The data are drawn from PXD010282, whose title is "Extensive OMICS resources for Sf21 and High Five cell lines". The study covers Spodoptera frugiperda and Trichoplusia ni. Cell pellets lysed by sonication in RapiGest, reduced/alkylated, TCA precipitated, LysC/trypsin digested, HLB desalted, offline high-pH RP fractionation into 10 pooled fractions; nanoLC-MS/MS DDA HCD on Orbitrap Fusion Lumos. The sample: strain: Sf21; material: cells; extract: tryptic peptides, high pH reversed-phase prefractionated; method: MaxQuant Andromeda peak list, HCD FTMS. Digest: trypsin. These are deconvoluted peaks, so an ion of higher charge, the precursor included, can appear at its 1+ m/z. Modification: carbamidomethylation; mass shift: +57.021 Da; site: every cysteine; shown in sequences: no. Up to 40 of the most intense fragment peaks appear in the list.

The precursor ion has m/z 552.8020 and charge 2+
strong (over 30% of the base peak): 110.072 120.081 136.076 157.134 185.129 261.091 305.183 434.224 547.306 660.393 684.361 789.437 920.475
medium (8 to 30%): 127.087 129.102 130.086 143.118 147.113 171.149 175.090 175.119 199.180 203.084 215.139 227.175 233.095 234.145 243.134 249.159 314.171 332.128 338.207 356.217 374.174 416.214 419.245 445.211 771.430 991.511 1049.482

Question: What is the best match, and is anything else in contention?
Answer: LAMELLEASK
Confidence in the match: 99%
Runners-up: none

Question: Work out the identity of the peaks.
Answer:
157.134  a2
185.129  b2
547.306  y5
660.393  y6
305.183  y3
261.091  int(ME)
920.475  y8
789.437  y7
434.224  y4
147.113  y1
129.102  y1-18
374.174  int(MEL)
234.145  y2
243.134  int(EL)
991.511  y9
233.095  int(ME-28)
416.214  y4-18
130.086  y1-17
356.217  int(ELL)
314.171  int(LEA)
175.090  int(AM-28)
199.180  int(LL-28)
227.175  int(LL)
332.128  int(AME)
445.211  b4
771.430  y7-18
203.084  int(AM)
215.139  int(EL-28)
338.207  int(ELL-18)

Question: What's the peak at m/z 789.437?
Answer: The annotation at m/z 789.437 is y7, which stands for the last 7 residues (ELLEASK), charge 1+.